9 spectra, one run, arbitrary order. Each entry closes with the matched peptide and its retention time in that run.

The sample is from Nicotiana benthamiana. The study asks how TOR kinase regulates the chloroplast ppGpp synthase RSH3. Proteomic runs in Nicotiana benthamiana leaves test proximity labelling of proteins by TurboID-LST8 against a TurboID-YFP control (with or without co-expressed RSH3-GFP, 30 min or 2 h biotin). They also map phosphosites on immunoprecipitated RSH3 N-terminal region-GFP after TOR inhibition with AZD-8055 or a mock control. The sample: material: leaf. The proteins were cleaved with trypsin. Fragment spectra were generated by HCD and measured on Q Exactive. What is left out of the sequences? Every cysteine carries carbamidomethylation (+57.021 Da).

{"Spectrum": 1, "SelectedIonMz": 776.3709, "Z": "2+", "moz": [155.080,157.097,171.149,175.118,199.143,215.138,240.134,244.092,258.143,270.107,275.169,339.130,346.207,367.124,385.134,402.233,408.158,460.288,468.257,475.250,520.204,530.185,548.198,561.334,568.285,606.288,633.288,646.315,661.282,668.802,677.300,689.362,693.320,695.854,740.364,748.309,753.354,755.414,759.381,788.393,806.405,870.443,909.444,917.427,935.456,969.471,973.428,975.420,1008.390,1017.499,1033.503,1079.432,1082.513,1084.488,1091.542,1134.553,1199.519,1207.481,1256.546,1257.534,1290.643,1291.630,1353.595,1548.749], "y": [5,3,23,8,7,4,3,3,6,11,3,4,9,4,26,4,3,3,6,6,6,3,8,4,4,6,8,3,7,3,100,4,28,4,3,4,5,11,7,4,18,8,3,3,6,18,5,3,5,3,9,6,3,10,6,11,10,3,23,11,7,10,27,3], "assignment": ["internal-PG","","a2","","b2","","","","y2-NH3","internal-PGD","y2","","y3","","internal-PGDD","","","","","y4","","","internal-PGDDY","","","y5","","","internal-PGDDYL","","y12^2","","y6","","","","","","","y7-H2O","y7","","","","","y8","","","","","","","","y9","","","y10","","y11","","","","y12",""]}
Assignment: VVPGDDYLSMEAQK (99%)
Elution time: 27.1 minutes

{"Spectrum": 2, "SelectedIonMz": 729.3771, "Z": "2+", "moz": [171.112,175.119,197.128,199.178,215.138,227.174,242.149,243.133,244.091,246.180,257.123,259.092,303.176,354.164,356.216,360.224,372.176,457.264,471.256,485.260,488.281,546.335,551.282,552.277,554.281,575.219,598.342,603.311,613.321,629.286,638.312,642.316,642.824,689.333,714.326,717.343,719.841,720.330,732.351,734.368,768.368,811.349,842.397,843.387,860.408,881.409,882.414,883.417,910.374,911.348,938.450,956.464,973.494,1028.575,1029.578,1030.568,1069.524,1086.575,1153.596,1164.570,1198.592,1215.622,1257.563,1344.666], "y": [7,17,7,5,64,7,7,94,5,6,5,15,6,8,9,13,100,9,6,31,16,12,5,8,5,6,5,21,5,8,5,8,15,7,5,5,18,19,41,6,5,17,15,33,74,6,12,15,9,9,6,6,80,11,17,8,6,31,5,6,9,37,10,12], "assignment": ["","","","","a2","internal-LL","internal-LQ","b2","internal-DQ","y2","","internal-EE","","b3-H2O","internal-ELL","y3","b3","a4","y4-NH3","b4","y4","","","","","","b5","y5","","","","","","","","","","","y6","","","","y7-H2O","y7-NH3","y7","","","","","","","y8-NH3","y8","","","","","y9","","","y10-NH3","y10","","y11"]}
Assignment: IEELLQEDQNVK (99%)
Elution time: 23.0 minutes

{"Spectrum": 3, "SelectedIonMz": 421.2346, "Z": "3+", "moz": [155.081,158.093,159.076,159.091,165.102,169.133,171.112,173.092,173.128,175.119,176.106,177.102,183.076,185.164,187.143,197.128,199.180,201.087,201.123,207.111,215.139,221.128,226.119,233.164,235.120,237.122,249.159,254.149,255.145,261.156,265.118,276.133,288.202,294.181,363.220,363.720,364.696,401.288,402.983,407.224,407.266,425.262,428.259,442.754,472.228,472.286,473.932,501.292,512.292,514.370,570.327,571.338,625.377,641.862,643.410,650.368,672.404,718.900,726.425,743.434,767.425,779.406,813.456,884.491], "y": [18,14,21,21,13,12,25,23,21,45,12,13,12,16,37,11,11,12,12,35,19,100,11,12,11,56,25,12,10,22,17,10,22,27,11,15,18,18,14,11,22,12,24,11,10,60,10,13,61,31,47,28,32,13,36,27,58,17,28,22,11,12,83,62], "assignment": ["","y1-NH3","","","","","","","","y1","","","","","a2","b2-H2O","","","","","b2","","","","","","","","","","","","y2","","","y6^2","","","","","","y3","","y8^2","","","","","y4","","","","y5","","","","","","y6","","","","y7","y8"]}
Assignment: LTYASTLSHLR (99%)
Elution time: 23.2 minutes

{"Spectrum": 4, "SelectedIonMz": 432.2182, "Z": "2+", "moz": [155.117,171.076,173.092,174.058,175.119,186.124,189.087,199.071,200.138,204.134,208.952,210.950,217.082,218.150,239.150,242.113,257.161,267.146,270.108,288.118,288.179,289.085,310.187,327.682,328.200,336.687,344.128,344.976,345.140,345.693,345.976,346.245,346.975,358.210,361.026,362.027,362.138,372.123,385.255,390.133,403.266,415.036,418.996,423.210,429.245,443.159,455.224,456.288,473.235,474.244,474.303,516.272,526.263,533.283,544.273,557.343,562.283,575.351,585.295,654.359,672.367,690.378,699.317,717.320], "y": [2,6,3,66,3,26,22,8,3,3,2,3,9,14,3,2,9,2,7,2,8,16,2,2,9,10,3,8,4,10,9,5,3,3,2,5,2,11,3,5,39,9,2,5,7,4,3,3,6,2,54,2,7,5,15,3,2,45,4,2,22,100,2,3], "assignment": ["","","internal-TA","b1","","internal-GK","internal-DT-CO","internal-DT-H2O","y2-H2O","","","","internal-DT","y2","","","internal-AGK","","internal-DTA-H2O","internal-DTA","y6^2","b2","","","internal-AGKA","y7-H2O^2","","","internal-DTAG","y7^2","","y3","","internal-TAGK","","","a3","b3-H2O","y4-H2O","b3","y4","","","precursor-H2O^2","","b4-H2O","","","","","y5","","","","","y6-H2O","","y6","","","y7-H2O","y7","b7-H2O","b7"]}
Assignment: [+42.0106]-MDTAGKAK (99%)
Elution time: 11.3 minutes

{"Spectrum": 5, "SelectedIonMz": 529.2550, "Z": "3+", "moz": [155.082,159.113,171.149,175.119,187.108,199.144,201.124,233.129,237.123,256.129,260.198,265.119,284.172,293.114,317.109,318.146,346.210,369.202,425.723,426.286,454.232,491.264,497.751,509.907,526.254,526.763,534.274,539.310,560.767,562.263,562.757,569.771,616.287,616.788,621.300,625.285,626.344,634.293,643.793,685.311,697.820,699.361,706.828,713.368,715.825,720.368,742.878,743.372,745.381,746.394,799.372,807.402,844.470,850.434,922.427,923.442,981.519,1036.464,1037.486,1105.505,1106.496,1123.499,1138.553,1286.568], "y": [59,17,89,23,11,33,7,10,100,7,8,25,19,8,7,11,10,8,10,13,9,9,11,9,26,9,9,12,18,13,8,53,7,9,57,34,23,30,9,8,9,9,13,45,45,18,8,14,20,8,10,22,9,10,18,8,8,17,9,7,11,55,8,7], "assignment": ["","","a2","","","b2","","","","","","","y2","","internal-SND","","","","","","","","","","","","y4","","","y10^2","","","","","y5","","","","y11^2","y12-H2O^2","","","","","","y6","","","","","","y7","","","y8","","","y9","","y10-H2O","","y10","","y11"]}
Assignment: VVTYSNDSVSSYHK (99%)
Elution time: 15.3 minutes

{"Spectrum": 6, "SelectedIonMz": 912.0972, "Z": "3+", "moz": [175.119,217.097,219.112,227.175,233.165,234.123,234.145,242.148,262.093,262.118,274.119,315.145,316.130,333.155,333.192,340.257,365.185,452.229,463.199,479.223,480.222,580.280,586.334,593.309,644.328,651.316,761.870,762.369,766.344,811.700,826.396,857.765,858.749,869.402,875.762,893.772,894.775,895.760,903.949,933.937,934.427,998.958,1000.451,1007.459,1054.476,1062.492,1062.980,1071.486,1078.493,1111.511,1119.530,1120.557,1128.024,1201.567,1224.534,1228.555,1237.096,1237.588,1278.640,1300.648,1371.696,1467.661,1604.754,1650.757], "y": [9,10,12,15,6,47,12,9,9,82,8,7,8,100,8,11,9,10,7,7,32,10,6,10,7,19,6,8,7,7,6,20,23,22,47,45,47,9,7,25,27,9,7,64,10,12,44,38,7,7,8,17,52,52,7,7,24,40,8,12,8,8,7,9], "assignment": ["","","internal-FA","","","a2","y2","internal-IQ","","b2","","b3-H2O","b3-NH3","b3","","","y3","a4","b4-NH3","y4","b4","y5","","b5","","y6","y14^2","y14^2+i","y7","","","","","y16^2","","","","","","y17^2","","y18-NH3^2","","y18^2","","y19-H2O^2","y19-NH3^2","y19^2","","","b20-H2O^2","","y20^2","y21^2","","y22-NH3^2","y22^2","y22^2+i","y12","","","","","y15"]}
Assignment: NFAFIQFESQEDATRALDATNMSK (99%)
Elution time: 40.7 minutes

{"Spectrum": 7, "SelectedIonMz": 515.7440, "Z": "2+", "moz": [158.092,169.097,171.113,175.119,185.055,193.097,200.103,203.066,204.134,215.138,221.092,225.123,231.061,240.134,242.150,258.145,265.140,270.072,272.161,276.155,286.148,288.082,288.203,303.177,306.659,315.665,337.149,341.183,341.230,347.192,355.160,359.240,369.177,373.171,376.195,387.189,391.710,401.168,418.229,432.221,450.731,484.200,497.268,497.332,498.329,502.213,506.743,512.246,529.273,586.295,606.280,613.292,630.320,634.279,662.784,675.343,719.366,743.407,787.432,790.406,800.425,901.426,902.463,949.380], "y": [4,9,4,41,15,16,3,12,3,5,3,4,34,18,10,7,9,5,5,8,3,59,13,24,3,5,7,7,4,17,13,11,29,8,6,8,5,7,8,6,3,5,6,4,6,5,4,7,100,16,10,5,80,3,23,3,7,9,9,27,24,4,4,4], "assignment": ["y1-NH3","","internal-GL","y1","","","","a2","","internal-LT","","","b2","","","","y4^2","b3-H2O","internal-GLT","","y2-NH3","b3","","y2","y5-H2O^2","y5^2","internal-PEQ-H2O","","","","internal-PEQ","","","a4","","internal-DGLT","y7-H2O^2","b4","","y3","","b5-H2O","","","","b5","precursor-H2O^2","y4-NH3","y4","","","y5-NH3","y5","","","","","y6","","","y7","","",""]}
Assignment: DDGLTPEQR (99%)
Elution time: 13.6 minutes

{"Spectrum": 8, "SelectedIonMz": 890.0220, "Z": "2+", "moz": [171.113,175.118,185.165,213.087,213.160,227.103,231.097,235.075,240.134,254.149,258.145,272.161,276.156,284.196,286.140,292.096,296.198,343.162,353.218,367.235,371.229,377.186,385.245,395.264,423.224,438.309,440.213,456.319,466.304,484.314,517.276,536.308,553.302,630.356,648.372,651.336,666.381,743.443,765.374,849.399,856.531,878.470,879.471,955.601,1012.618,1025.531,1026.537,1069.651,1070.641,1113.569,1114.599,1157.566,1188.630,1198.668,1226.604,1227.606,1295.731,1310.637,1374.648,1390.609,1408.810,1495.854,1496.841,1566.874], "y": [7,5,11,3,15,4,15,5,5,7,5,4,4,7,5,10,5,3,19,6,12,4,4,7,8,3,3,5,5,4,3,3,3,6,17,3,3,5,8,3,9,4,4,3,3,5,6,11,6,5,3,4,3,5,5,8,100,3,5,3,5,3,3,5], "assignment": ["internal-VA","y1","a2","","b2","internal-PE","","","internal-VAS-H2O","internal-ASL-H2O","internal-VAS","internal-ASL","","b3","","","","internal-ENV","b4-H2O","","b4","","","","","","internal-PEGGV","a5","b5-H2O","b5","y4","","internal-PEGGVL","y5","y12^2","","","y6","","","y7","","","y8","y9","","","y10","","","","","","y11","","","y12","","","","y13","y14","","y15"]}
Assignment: LVASLPEGGVLLLENVR (99%)
Elution time: 44.3 minutes

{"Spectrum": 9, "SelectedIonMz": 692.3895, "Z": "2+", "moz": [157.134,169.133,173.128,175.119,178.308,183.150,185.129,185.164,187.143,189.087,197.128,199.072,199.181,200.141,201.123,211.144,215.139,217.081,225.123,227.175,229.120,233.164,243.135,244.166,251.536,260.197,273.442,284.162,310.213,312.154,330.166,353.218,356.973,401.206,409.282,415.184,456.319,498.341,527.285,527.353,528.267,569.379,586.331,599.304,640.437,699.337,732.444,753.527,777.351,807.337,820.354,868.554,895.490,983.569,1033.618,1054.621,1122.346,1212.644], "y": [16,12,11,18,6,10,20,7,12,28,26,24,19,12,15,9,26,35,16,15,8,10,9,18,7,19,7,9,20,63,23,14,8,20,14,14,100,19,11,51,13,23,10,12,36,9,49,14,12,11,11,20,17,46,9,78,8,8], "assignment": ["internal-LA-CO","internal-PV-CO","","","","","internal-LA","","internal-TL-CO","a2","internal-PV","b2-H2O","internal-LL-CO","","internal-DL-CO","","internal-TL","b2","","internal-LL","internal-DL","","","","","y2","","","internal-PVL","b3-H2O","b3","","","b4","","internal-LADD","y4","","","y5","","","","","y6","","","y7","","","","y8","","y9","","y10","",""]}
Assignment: DTLADDLLAPVLK (99%)
Elution time: 47.1 minutes